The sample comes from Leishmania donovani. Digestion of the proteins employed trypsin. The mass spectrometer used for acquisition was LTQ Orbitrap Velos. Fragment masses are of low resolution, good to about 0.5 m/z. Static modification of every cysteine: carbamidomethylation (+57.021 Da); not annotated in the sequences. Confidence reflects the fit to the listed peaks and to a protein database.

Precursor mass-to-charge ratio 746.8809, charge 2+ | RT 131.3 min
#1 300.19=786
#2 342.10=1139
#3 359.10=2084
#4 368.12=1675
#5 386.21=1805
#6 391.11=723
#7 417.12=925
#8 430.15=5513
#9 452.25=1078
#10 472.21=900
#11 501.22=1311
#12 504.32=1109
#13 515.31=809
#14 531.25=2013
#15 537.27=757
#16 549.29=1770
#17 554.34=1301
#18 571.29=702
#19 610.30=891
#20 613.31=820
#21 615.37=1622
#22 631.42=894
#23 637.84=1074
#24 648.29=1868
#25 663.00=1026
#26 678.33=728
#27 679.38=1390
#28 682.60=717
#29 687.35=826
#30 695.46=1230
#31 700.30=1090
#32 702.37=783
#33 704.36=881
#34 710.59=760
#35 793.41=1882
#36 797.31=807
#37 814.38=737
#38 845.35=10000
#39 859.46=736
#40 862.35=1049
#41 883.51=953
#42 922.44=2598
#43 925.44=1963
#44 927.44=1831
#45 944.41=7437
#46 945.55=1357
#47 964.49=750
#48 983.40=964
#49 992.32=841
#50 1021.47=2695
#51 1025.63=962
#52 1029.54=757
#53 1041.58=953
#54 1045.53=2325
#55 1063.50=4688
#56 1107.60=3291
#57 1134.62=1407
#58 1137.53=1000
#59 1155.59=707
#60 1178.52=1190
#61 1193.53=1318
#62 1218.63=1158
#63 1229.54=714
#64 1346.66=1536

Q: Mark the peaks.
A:
y3: 430.15
y4: 501.22
y5: 615.37
y7: 845.35
y8: 944.41
y9: 1107.60
y9++: 554.34
y10: 1178.52
b4: 386.21
b5: 549.29
b6: 648.29
b9: 992.32
b10: 1063.50
b12: 1346.66
y8-NH3: 927.44
b4-H2O: 368.12
b5-H2O: 531.25
b10-H2O: 1045.53
a9: 964.49
y8 isotope: 945.55

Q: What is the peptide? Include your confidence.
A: SLNAYVTENAPWK, 0.99

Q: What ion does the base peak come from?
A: The identity of the m/z 845.35 peak is y7: the last 7 residues (TENAPWK), charge 1+.

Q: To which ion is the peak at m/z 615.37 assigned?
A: The signal at m/z 615.37 is annotated y5: the last 5 residues (NAPWK), charge 1+.

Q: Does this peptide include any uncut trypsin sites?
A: Count: 0.